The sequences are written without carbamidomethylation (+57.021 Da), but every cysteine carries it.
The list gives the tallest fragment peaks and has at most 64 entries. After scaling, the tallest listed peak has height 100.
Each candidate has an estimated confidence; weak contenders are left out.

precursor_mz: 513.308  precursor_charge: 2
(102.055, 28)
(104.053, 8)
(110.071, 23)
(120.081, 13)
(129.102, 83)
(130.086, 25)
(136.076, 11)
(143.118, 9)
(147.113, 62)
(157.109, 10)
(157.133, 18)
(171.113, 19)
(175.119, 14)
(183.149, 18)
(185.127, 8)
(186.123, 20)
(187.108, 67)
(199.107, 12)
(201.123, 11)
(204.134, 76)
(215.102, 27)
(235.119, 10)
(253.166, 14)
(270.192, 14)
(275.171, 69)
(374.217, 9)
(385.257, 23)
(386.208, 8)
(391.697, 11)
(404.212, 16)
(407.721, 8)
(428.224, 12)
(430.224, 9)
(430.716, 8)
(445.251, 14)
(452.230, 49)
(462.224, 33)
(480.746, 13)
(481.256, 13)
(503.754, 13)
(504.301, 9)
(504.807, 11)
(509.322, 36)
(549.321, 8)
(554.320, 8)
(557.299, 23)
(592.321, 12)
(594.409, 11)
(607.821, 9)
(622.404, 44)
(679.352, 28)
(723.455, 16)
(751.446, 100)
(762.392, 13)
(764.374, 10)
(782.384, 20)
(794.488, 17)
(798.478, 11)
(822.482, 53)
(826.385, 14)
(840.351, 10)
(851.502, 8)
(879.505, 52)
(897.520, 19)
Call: RAPLALEAGK
Certainty: near certain
Mods: none | Calculated monoisotopic mass: 1024.6029 Da | Share of listed intensity explained: 59% | Bond coverage: 6 of 9 | Neutral mass: 1024.601 Da | Residues the ladder does not order: R1-A2, P3-A5
Matched peaks:
(102.055, 28) (E immonium)
(104.053, 8) (unassigned)
(110.071, 23) (unassigned)
(120.081, 13) (unassigned)
(129.102, 83) (y1-H2O)
(130.086, 25) (y1-NH3)
(136.076, 11) (unassigned)
(143.118, 9) (unassigned)
(147.113, 62) (y1)
(157.109, 10) (unassigned)
(157.133, 18) (int LA-CO)
(171.113, 19) (unassigned)
(175.119, 14) (unassigned)
(183.149, 18) (unassigned)
(185.127, 8) (int LA)
(186.123, 20) (y2-H2O)
(187.108, 67) (y2-NH3)
(199.107, 12) (unassigned)
(201.123, 11) (unassigned)
(204.134, 76) (y2)
(215.102, 27) (unassigned)
(235.119, 10) (unassigned)
(253.166, 14) (unassigned)
(270.192, 14) (unassigned)
(275.171, 69) (y3)
(374.217, 9) (unassigned)
(385.257, 23) (unassigned)
(386.208, 8) (y4-H2O)
(391.697, 11) (unassigned)
(404.212, 16) (y4)
(407.721, 8) (unassigned)
(428.224, 12) (unassigned)
(430.224, 9) (unassigned)
(430.716, 8) (unassigned)
(445.251, 14) (unassigned)
(452.230, 49) (unassigned)
(462.224, 33) (unassigned)
(480.746, 13) (unassigned)
(481.256, 13) (unassigned)
(503.754, 13) (unassigned)
(504.301, 9) (precursor-H2O(2+))
(504.807, 11) (precursor-H2O(2+) 13C)
(509.322, 36) (b5)
(549.321, 8) (unassigned)
(554.320, 8) (unassigned)
(557.299, 23) (unassigned)
(592.321, 12) (unassigned)
(594.409, 11) (a6)
(607.821, 9) (unassigned)
(622.404, 44) (b6)
(679.352, 28) (unassigned)
(723.455, 16) (a7)
(751.446, 100) (b7)
(762.392, 13) (unassigned)
(764.374, 10) (unassigned)
(782.384, 20) (unassigned)
(794.488, 17) (a8)
(798.478, 11) (y8)
(822.482, 53) (b8)
(826.385, 14) (unassigned)
(840.351, 10) (unassigned)
(851.502, 8) (y9-H2O)
(879.505, 52) (b9)
(897.520, 19) (unassigned)
Likely also present: TPM(+15.99)SFAGAAR, charge 2, m/z 512.75; its peaks: y1 175.12, b2 199.11, y4 374.22, y5 445.25, y6 592.32, y7 679.35, y8 826.39

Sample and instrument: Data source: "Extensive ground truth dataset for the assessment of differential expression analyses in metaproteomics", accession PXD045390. The digesting enzyme was trypsin. For these measurements the instrument was Orbitrap Exploris 480 and fragmentation was done by HCD.